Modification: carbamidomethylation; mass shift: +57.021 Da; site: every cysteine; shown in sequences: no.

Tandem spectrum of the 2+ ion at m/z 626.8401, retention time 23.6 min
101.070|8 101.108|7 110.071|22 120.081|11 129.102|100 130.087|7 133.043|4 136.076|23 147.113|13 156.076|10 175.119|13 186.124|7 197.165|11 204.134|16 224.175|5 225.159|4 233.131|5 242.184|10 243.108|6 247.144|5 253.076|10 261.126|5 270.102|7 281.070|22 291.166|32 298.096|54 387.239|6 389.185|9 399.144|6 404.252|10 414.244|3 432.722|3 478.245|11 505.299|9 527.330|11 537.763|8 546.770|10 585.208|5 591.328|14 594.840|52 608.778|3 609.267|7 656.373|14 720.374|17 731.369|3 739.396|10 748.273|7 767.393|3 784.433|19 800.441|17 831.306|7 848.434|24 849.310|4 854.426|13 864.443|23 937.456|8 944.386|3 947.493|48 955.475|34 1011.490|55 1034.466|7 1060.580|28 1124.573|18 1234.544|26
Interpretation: KLYQELGM(ox)VR
Conf.: almost certain, 99%
Modifications: oxidation on M8; Chemical formula: C55H93N15O16S; Mass error: +0.9 ppm; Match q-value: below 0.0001; From protein: FmHP protein (SMACR_07840, A0A8S8ZLP4); Protein positions: 192-201; Organism: Sordaria macrospora; Precursor neutral mass: 1251.666 Da; Order taken from the database: G7-V9
Assigned peaks:
| m/z | ion |
|---|---|
| 175.119 | y1 |
| 478.245 | y4 |
| 591.328 | y5 |
| 720.374 | y6 |
| 848.434 | y7 |
| 1011.490 | y8 |
| 1124.573 | y9 |
| 242.184 | b2 |
| 414.244 | y4-CH4SO |
| 527.330 | y5-CH4SO |
| 656.373 | y6-CH4SO |
| 784.433 | y7-CH4SO |
| 947.493 | y8-CH4SO |
| 1060.580 | y9-CH4SO |
| 224.175 | b2-H2O |
| 225.159 | b2-NH3 |
| 387.239 | b3-H2O |
| 101.108 | a1 |
| 594.840 | p-CH4SO²⁺ |
| 101.070 | imm(Q) |
| 136.076 | imm(Y) |

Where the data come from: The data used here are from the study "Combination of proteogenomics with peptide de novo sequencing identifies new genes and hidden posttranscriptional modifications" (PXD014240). The biological material was derived from Sordaria macrospora. Sample conditions: strain: R19027 (wild type); genotype: wild type; genome: PRJNA391581; material: mycelium; time: 7 days; medium: BMM liquid medium; method: trypsin digestion, pH 8. Cleavage enzyme: trypsin.